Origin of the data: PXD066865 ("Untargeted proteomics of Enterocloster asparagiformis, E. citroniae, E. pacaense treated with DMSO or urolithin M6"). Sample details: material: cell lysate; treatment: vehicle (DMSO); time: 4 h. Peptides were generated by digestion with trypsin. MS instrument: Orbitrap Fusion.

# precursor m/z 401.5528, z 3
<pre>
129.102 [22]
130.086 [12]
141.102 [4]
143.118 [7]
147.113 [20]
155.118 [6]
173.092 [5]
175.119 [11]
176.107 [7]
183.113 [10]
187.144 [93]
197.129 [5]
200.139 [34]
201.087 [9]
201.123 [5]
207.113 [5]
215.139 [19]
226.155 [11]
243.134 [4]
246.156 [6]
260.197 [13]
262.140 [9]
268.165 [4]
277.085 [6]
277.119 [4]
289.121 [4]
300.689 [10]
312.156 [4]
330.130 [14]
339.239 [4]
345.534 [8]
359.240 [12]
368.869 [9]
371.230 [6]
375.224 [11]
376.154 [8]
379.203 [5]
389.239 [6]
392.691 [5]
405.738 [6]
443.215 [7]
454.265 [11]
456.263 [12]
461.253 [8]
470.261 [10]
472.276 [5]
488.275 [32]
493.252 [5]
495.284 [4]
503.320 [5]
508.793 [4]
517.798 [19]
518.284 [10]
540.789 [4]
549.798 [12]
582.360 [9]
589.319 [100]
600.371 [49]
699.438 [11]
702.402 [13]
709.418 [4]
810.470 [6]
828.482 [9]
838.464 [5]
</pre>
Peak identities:
129.102 y1-H2O
130.086 y1-NH3
147.113 y1
200.139 a2
262.140 y2
300.689 y5(2+)
339.239 internal PKL
375.224 y3
376.154 internal M(+15.99)EV
405.738 y7-H2O(2+)
454.265 internal EVPK
503.320 y4
582.360 y5-H2O
600.371 y5
699.438 y6
810.470 y7-H2O
828.482 y7
Likeliest peptide: NIM(+15.99)EVPKLDK
Reliability: 99%
PTMs: oxidation on M3; Bonds covered: 7 of 9; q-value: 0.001; Protein match: Large ribosomal subunit protein uL5 (rplE, C0CVH4); Species: [Clostridium] asparagiforme; Residues the ladder does not order: N1-M3